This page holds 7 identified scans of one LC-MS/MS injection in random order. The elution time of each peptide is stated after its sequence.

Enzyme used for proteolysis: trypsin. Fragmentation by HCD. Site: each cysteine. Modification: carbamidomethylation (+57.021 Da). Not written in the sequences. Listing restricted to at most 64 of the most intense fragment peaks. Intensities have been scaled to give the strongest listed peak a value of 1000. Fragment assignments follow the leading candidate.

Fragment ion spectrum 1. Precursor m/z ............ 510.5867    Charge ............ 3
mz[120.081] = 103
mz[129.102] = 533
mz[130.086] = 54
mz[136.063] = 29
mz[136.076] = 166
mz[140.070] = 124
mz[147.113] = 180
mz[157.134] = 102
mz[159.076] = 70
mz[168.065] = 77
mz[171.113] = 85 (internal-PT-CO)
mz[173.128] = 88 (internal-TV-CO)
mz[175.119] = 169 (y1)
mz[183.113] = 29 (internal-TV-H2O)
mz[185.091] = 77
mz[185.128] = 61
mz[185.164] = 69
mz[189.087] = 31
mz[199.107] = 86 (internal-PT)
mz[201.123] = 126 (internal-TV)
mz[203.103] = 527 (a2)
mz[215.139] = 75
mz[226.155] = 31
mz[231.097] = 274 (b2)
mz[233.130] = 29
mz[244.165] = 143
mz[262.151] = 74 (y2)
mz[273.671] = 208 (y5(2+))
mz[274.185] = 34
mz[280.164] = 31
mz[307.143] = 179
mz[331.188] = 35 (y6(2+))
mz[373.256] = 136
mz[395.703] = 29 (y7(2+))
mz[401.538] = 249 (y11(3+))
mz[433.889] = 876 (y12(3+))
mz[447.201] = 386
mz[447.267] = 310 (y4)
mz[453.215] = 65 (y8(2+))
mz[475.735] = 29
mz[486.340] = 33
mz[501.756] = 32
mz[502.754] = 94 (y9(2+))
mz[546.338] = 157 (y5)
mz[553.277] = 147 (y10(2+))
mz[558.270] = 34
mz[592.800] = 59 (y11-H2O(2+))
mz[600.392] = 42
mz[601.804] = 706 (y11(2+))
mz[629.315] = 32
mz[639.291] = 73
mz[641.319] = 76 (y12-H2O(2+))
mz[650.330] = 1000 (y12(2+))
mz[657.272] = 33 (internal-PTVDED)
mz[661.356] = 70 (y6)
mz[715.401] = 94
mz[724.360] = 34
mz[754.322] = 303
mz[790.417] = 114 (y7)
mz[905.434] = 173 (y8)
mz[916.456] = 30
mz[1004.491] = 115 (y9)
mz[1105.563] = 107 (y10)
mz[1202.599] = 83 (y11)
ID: TEPPTVDEDVGKSR (almost certain)
RT: 13.2 min

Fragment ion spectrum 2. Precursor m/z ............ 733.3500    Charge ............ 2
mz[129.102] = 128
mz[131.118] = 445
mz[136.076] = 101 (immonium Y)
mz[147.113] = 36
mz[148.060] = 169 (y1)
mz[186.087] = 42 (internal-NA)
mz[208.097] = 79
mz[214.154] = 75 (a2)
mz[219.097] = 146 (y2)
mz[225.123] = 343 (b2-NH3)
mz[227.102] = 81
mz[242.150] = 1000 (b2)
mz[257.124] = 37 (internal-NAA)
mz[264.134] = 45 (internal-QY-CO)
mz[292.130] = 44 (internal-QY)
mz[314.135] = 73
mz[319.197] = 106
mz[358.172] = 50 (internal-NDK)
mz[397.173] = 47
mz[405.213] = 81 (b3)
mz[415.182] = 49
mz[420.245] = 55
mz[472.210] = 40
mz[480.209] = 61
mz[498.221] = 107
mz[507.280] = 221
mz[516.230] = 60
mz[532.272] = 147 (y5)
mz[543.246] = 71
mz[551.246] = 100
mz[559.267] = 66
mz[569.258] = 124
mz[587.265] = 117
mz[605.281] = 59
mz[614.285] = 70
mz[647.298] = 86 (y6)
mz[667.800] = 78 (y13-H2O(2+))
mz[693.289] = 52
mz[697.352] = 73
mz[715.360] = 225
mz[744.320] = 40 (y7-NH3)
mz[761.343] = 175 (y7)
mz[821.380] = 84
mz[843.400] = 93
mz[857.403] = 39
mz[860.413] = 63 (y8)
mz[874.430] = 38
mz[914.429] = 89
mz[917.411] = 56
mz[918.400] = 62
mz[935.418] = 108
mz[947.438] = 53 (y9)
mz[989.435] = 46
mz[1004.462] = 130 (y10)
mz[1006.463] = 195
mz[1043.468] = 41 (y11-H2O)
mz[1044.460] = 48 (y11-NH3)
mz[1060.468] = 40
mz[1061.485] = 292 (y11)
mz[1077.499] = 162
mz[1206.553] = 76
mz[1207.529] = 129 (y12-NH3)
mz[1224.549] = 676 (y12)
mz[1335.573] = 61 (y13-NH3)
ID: IQYGGSVNDKNAAE (almost certain)
RT: 13.3 min

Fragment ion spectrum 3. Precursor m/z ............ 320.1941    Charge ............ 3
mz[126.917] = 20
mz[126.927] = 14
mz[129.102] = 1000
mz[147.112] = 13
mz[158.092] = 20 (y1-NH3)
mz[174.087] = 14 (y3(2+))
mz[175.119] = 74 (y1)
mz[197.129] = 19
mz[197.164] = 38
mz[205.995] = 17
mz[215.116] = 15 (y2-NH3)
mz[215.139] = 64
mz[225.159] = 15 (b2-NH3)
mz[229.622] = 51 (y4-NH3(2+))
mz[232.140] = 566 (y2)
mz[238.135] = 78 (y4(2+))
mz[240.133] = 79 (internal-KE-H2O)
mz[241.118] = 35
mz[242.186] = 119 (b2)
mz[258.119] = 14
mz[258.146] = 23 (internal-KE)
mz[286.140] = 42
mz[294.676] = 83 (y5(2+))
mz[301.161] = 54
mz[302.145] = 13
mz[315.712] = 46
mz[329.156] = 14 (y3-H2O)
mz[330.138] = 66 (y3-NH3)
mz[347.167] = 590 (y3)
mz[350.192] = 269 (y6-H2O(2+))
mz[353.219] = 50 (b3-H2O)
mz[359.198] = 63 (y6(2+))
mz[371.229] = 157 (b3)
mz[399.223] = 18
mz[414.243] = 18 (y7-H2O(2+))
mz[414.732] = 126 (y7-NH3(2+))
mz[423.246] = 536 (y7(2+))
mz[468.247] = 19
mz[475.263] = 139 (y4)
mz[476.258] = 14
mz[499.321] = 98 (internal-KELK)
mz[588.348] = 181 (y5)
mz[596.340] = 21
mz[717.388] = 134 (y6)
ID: LKELKN[Deamidated]GR (almost certain)
RT: 1.0 min

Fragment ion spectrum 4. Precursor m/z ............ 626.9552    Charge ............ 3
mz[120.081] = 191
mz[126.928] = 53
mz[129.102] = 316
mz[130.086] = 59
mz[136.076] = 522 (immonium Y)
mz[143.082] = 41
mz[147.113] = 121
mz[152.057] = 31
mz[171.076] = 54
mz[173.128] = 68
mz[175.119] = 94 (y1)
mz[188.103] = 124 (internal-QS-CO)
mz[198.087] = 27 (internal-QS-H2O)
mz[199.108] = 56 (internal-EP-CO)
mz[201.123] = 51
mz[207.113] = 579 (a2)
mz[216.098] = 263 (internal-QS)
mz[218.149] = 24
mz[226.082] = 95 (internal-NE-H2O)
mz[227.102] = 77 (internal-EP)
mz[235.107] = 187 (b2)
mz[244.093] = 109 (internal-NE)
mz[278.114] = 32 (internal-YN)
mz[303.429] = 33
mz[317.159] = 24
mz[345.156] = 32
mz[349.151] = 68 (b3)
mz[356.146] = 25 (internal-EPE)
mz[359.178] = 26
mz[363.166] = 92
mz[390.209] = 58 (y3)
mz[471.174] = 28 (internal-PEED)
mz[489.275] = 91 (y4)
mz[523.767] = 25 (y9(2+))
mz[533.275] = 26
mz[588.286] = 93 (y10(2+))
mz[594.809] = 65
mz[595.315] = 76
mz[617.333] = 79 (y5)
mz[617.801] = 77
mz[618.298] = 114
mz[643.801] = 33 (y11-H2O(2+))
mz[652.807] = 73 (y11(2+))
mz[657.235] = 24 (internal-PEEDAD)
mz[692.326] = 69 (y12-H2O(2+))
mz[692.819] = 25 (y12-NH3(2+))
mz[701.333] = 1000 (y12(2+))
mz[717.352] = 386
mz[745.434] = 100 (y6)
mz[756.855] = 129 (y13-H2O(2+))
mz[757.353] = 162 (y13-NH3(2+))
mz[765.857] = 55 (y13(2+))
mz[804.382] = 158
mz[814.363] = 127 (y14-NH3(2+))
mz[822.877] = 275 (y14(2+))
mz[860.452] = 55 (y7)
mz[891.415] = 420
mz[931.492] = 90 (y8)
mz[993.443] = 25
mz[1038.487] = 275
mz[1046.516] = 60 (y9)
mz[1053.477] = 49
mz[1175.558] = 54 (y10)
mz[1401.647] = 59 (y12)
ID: AYNEPEEDADKQVQSR (almost certain)
RT: 11.0 min

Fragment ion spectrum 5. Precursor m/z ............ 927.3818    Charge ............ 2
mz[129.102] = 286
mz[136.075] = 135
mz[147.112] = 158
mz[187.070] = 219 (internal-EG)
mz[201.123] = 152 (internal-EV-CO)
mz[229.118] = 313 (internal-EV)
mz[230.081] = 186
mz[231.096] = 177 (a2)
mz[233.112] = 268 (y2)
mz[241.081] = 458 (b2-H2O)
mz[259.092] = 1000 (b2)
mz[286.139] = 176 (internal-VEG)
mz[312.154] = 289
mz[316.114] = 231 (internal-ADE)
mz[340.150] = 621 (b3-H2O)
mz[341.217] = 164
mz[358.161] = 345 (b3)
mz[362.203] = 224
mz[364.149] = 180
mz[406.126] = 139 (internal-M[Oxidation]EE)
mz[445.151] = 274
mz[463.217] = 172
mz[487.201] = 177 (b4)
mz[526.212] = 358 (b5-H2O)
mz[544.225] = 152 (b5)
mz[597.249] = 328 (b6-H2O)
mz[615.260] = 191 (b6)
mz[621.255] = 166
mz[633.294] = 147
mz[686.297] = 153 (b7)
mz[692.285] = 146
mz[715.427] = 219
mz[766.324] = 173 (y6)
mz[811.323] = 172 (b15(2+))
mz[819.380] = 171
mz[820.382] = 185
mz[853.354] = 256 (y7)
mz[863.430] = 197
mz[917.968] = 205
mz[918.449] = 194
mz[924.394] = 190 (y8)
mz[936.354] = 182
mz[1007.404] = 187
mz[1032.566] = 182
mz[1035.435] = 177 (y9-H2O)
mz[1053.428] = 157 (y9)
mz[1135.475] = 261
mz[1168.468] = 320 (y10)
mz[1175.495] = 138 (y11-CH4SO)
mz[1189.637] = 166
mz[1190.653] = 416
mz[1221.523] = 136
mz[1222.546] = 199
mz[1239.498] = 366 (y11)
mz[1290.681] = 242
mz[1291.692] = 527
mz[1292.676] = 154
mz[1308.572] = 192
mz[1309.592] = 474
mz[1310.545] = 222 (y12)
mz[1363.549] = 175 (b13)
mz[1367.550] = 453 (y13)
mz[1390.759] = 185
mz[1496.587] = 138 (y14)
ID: EEVEGAADEASKM[Oxidation]EEVD (almost certain)
RT: 20.0 min

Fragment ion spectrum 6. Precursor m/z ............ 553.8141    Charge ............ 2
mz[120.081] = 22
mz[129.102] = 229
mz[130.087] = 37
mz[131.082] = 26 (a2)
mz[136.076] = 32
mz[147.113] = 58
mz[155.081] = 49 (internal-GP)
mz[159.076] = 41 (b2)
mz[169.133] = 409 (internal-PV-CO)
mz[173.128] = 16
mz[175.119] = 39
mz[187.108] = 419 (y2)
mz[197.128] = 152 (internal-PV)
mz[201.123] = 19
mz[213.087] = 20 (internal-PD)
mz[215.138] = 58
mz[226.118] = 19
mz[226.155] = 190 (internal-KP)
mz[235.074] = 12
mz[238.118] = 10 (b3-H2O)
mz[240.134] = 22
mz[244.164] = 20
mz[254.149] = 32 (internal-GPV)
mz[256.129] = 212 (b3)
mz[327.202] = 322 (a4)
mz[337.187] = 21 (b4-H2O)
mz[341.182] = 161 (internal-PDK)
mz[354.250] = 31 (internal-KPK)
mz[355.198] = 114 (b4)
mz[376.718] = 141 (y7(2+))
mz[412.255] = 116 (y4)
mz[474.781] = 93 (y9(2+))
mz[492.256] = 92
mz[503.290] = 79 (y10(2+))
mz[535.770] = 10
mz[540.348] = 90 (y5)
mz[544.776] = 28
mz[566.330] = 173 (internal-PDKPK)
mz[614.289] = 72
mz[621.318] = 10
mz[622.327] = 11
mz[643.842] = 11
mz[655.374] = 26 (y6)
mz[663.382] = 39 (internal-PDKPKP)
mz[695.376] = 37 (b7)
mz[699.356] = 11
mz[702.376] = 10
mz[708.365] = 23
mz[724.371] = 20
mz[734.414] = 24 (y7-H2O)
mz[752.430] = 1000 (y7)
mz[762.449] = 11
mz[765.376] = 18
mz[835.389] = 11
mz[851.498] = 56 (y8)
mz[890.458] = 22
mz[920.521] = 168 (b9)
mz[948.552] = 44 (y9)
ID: TGPVPDKPKPA (almost certain)
RT: 7.6 min

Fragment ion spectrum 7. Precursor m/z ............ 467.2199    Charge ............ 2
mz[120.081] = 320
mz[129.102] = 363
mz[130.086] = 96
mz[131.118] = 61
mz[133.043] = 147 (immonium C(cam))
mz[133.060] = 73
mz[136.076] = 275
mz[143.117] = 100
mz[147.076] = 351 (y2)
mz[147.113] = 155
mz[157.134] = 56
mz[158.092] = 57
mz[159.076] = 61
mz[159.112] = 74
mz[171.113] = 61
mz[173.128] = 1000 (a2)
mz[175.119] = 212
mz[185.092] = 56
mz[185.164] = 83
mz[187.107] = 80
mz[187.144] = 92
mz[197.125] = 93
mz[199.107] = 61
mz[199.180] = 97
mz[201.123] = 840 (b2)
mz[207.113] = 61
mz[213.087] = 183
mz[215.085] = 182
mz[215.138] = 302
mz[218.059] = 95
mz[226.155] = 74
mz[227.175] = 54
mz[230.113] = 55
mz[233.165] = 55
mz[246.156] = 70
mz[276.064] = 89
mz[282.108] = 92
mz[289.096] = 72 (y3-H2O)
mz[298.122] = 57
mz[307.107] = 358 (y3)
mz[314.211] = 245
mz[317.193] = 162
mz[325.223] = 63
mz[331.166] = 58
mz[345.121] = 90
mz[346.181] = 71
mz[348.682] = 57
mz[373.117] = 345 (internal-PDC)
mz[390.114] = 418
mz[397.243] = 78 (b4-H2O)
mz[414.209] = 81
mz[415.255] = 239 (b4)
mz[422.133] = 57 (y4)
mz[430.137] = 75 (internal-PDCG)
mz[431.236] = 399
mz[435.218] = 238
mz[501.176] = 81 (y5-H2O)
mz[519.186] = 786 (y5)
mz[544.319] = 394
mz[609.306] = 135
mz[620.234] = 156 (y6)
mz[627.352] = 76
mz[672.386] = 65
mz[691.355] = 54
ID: SLLTPDCGA (almost certain)
RT: 37.5 min